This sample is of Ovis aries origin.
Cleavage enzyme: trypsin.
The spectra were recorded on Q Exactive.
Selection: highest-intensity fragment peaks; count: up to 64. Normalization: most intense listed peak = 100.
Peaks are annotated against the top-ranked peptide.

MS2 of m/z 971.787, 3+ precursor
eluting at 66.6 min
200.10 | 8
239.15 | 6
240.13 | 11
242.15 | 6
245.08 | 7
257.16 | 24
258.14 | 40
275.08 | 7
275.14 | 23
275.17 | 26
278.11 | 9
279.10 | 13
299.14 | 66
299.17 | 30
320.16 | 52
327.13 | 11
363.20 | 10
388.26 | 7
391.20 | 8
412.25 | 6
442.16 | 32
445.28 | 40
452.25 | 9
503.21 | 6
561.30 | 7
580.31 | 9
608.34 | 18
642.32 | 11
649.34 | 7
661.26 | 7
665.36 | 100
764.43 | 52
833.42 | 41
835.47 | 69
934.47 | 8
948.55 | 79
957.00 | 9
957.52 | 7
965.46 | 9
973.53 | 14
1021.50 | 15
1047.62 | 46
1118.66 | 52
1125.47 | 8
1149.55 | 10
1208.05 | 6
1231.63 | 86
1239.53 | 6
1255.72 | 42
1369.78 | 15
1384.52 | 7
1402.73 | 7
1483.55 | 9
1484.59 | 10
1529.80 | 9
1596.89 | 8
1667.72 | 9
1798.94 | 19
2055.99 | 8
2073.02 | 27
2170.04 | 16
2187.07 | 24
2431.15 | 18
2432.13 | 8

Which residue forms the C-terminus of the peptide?
K, that is, lysine.

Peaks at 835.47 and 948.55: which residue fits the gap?
Subtraction gives 113.08, which matches the residue mass of leucine or isoleucine (L/I) (113.08).

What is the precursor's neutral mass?
First m/z − 1.00728, then × 3: 2912.339 Da.

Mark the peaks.
275.17 y2 +QK
388.26 y3 +I
445.28 y4 +G
608.34 y5 +Y
665.36 y6 +G
764.43 y7 +V
835.47 y8 +A
948.55 y9 +L
1047.62 y10 +V
1118.66 y11 +A
1255.72 y12 +H
1596.89 y15 +NLN
1798.94 y17 +SD
957.00 y18(2+) +N
2073.02 y19 +C(cam)
2187.07 y20 +N
2431.15 y22 +DE
320.16 b3 +GVY
257.16 y2-H2O
258.14 y2-NH3
2055.99 y19-NH3
2170.04 y20-NH3
1149.55 y21-H2O(2+)
242.15 int. IQ
245.08 int. DE
275.08 int. NC(cam)
278.11 int. GYG
279.10 int. YD
299.14 int. YY-CO
327.13 int. YY
391.20 int. AVGY
442.16 int. YYD

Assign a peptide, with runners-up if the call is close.
GVYYDENC(cam)NSDNLNHAVLAVGYGIQK
Match probability: 0.99
Probably mixed in: QAVLGAGLPISTPC(cam)TTINK [z=2] - b2 200.10, b3 299.17, b4 412.25, y7 833.42, y8 934.47, y9 1021.50, y11 1231.63, y15 1529.80